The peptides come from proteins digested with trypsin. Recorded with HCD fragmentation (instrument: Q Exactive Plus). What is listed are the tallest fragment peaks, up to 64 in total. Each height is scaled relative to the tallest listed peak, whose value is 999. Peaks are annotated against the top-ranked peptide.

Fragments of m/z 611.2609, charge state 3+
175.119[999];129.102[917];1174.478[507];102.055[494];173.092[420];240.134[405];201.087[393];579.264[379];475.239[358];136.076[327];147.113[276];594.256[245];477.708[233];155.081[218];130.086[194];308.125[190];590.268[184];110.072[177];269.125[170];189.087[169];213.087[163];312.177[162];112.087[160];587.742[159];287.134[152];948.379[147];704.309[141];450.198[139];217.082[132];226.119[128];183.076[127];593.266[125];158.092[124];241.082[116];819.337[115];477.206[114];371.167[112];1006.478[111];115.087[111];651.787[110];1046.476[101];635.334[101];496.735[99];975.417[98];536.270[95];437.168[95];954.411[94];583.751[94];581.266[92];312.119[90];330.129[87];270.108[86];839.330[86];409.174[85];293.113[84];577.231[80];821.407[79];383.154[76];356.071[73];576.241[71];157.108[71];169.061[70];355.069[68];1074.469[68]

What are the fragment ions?
| m/z | ion |
|---|---|
| 175.119 | y1+ +R |
| 312.177 | y2+ +H |
| 475.239 | y3+ +Y |
| 590.268 | y4+ +D |
| 704.309 | y5+ +N |
| 819.337 | y6+ +D |
| 948.379 | y7+ +E |
| 1174.478 | y9+ +PE |
| 587.742 | y9++ |
| 651.787 | y10++ +K |
| 201.087 | b2+ +EA |
| 157.108 | y1-H2O+ |
| 158.092 | y1-NH3+ |
| 183.076 | b2-H2O+ |
| 383.154 | b4-H2O+ |
| 102.055 | a1+ |
| 173.092 | a2+ |
| 312.119 | AEE-H2O internal |
| 330.129 | AEE internal |
| 110.072 | Imm-H |
| 112.087 | Imm-R-NH3 |
| 136.076 | Imm-Y |

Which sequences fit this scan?
EAAEEKPEEDNDYHR (very strong, 98%)